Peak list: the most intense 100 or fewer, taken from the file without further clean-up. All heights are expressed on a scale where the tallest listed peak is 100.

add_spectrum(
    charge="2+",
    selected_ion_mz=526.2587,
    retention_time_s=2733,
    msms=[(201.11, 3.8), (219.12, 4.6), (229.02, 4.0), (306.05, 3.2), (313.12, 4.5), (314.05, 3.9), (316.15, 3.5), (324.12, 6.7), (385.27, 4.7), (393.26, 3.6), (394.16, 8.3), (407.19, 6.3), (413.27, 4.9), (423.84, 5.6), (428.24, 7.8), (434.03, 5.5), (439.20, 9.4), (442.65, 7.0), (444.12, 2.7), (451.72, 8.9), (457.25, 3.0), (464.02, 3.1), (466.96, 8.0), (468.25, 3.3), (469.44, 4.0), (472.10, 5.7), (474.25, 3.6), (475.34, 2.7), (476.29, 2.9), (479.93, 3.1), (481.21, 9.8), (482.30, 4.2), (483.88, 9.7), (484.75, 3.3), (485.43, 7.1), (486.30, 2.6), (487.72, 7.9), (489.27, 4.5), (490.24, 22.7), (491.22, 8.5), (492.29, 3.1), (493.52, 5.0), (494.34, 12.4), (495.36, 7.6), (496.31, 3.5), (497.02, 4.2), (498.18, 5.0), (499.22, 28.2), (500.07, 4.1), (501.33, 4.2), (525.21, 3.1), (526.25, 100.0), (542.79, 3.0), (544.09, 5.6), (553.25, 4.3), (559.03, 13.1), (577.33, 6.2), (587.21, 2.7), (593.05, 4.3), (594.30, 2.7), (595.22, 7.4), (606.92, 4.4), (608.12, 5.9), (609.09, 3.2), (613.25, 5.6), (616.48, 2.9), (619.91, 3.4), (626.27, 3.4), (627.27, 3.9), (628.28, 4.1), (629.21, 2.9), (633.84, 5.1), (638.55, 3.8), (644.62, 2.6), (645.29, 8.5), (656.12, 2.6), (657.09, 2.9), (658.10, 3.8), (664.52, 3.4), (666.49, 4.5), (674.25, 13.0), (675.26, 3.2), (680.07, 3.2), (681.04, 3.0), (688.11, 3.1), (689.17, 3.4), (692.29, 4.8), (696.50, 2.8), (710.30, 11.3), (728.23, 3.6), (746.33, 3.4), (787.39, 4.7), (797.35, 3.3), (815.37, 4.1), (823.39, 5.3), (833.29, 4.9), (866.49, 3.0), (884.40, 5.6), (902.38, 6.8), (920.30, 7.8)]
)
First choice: EVLDSTTSSL, probability 0.99
PTMs: none | Molecular formula: C43H74N10O20 | Monoisotopic mass: 1050.5081 Da | Backbone bonds with an ion: 7 of 9 | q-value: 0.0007 | Order taken from the database: E1-V2, S5-T6
Fragment assignments: y2 (219.12) | b2 (229.02) | y3 (306.05) | b3-H2O (324.12) | y4 (407.19) | b4-H2O (439.20) | b4 (457.25) | y6 (595.22) | b6-H2O (627.27) | b6 (645.29) | y7-H2O (692.29) | y7 (710.30) | b7 (746.33) | b8-H2O (815.37) | y8 (823.39) | b8 (833.29) | b9-H2O (902.38) | b9 (920.30)

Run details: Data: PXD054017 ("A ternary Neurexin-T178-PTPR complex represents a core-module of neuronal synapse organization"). Species in the dataset: Mus musculus and Rattus norvegicus. Sample details: material: brain membrane fraction; treatment: affinity purification with anti-PTPRS; method: Orbitrap Elite, CID top10. The proteins were cleaved with trypsin. Fragmentation used: CID. MS2 resolution: low (0.5 m/z tolerance).